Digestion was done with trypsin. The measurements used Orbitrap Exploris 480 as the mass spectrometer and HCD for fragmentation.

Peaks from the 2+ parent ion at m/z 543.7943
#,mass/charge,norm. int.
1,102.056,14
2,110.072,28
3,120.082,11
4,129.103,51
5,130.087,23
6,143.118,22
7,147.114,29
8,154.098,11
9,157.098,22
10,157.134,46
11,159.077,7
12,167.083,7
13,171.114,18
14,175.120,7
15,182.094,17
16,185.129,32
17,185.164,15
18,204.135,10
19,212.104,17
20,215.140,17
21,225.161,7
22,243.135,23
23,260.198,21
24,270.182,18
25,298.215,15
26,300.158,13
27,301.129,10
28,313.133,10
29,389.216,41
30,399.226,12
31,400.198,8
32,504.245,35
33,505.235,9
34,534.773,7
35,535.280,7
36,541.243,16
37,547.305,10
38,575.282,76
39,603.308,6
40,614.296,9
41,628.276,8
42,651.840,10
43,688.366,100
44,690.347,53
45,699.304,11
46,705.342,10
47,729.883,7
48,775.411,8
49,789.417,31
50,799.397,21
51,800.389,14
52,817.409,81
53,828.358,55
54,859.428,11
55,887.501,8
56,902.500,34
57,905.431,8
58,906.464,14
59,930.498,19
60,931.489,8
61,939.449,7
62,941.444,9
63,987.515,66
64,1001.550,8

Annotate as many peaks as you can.
102.056 imm E, 129.103 a2, 130.087 y1-NH3, 143.118 int GL-CO, 147.114 y1, 157.098 b2, 157.134 int LA-CO, 171.114 int GL, 185.129 int LA, 215.140 int LE-CO, 243.135 int LE, 270.182 b3, 300.158 int GLE, 389.216 y4, 399.226 b4, 504.245 y5, 535.280 parent-NH3++, 575.282 y6, 688.366 y7, 799.397 y8-H2O, 800.389 y8-NH3, 817.409 y8, 930.498 y9, 987.515 y10

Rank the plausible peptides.
VGLELADGGQK
Probability: 99%
Other candidates: -

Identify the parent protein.
histidine kinase (C3Y92_09420, A0A4P6I0Z9, Solidesulfovibrio carbinolicus), residues 396 to 406.

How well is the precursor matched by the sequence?
The theoretical value, m/z 543.7931, yields a relative error of +2.2 ppm.

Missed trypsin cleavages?
Missed cleavages: none.

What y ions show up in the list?
y1, y4, y5, y6, y7, y8, y9 and y10.